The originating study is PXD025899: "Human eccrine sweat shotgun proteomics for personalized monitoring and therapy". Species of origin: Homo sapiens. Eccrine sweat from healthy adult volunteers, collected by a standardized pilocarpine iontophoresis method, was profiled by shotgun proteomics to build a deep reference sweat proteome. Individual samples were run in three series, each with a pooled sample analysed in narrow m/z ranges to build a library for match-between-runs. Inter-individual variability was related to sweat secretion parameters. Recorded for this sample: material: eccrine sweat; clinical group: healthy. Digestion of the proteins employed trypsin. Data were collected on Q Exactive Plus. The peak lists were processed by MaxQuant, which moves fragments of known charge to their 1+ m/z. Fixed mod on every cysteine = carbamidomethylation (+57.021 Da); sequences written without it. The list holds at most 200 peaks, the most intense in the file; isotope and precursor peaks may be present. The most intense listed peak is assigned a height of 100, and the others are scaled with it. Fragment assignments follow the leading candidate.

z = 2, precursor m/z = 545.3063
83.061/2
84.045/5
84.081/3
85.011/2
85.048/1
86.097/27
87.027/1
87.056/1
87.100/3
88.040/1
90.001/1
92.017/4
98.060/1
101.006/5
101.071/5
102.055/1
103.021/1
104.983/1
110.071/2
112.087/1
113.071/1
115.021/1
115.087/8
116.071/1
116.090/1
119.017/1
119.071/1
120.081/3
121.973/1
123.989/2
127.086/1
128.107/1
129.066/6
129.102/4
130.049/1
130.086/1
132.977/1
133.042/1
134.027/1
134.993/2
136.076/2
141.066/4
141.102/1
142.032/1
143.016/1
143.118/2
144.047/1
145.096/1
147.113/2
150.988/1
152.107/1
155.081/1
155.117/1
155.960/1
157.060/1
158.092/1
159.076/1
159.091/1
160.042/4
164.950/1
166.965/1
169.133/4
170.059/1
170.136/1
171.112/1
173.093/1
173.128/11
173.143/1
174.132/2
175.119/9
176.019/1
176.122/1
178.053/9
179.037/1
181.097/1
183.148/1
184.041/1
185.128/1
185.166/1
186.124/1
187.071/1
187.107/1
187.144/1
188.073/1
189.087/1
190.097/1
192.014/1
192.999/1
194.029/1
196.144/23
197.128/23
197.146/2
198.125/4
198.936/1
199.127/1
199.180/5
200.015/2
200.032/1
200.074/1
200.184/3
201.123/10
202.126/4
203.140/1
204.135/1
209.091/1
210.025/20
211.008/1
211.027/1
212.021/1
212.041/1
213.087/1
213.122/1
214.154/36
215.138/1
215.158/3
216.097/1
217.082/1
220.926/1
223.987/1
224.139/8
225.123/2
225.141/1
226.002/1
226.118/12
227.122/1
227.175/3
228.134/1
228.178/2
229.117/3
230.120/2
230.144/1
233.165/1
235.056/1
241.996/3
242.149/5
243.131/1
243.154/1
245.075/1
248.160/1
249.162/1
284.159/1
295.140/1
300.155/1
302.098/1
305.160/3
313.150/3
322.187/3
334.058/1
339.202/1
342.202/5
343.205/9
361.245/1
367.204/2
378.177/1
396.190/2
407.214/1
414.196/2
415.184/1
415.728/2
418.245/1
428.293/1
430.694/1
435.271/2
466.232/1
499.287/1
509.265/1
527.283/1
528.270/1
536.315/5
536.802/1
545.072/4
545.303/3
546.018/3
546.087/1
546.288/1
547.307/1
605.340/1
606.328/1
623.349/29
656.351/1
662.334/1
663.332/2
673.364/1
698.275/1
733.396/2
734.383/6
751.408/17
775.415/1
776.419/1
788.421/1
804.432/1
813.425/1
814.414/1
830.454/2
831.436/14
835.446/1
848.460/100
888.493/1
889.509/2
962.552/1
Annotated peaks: 175.119 = y1 +R, 322.187 = y2 +F, 435.271 = y3 +L, 536.315 = y4 +T, 623.349 = y5 +S, 751.408 = y6 +Q, 848.460 = y7 +P, 242.149 = b2 +QL, 339.202 = b3 +P, 158.092 = y1-NH3, 305.160 = y2-NH3, 418.245 = y3-NH3, 605.340 = y5-H2O, 606.328 = y5-NH3, 733.396 = y6-H2O, 734.383 = y6-NH3, 367.204 = y6-H2O 2+, 830.454 = y7-H2O, 831.436 = y7-NH3, 415.728 = y7-H2O 2+, 224.139 = b2-H2O, 225.123 = b2-NH3, 101.071 = a1, 214.154 = a2, 545.303 = parent 2+, 187.144 = internal TL-CO, 189.087 = internal ST, 197.128 = internal TL-H2O, 198.125 = internal PQ-CO, 215.138 = internal TL, 216.097 = internal QS, 226.118 = internal PQ, 295.140 = internal PQS-H2O, 313.150 = internal PQS, 414.196 = internal PQST, 527.283 = internal PQSTL, 84.045 = Q-NH3 immonium, 86.097 = L/I immonium, 112.087 = R-NH3 immonium, 120.081 = F immonium, 85.048 = Q-NH3 immonium isotope, 87.100 = L/I immonium isotope, 176.122 = y1 isotope, 199.127 = internal PQ-CO isotope, 215.158 = a2 isotope, 225.141 = b2-H2O isotope, 227.122 = internal PQ isotope, 243.154 = b2 isotope
Sequence: QLPQSTLFR
Certainty: 0.99
Modified residues: none
Calculated monoisotopic mass: 1088.5978 Da
Source protein: Serpin B7 (SERPINB7, O75635)
Position in protein: 348-356
Taxon: Homo sapiens
Observed mass: 1088.598 Da
Order taken from the database: Q1-L2